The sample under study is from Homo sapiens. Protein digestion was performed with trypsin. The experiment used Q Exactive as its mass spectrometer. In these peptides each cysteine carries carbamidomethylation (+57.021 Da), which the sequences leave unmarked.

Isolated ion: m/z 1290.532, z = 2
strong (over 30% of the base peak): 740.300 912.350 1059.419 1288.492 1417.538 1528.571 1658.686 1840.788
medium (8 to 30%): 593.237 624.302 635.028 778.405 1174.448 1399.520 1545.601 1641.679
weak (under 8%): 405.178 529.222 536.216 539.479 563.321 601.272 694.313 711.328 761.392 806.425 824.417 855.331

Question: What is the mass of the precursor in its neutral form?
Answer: 2579.049 Da, where the mass equals 2 times (m/z − 1.00728).

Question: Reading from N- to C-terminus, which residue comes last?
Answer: Arginine [R].

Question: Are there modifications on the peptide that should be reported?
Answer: Yes, namely phosphorylation on S7.

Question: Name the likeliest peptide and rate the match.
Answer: EEVGNIS(ph)ILQENDFGDFGMDDR
Confidence: firm

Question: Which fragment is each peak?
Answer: 405.178: y3 | 529.222: b5 | 536.216: y4 | 593.237: y5 | 624.302: b6-H2O | 711.328: b7-H3PO4 | 740.300: y6 | 824.417: b8-H3PO4 | 855.331: y7 | 912.350: y8 | 1059.419: y9 | 1174.448: y10 | 1288.492: y11 | 1399.520: y12-H2O | 1417.538: y12 | 1528.571: y13-NH3 | 1545.601: y13 | 1641.679: y14-NH3 | 1658.686: y14 | 1840.788: b16

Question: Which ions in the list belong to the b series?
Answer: b5 and b16.

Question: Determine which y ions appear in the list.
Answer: y3, y4, y5, y6, y7, y8, y9, y10, y11, y12, y13 and y14.

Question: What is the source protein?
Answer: Double-strand-break repair protein rad21 homolog (RAD21, O60216), residues 147 to 168.